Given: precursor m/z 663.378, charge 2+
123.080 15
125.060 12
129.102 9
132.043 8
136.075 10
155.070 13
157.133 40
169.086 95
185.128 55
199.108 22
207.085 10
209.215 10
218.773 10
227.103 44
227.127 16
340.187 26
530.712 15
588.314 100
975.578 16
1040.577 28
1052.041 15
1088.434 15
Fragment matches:
ion	m/z
y5+	588.314
y9+	1040.577
b2+	185.128
a2+	157.133
int(PEL)	340.187
Candidates: {"ALTPELLPTQSR": "probable"}
Chemical formula: C58H100N16O19
Calculated monoisotopic mass: 1324.7351 Da
Matched intensity: 43%
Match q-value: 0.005
Species: Synechococcus elongatus
Neutral mass: 1324.741 Da

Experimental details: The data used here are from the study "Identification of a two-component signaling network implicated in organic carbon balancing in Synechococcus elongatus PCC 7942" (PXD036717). The sample was prepared from Synechococcus elongatus PCC 7942 = FACHB-805. The sample: strain: PCC 7942; material: cells; genotype: sucrose export strain (CscB-SPS); extract: streptavidin-enriched biotinylated proteins; comparison: ManS-APEX2 bait versus parent strain without fusion. The proteins underwent trypsin digestion. Spectra were acquired on Q Exactive. Charge deconvolution was applied to those fragments whose charge was readable.